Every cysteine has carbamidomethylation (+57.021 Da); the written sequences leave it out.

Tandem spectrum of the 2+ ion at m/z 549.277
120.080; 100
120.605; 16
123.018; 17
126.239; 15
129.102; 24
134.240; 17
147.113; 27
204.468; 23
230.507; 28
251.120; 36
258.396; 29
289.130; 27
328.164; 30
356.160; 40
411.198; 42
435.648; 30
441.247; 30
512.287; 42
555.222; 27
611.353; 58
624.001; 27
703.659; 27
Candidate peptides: {"[Gln->pyro-Glu]-QPFMVAFFK": 0.99}
Modifications: cyclisation to pyroglutamate on the N-terminus; Molecular formula: C56H76N10O11S; Calculated mass: 1096.5416 Da; Matched intensity: 49%; Backbone bonds with an ion: 5 of 8; Order taken from the database: Q1-F3
Assignments:
| m/z | ion |
|---|---|
| 147.11 | y1 |
| 441.25 | y3 |
| 512.29 | y4 |
| 611.35 | y5 |
| 356.16 | b3 |
| 129.10 | y1-H2O |
| 328.16 | a3 |
| 120.08 | F immonium |

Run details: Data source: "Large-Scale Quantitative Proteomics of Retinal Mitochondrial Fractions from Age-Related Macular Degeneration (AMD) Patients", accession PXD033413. Sample from Homo sapiens. Protein cleavage by trypsin. The data come from Orbitrap Fusion Lumos.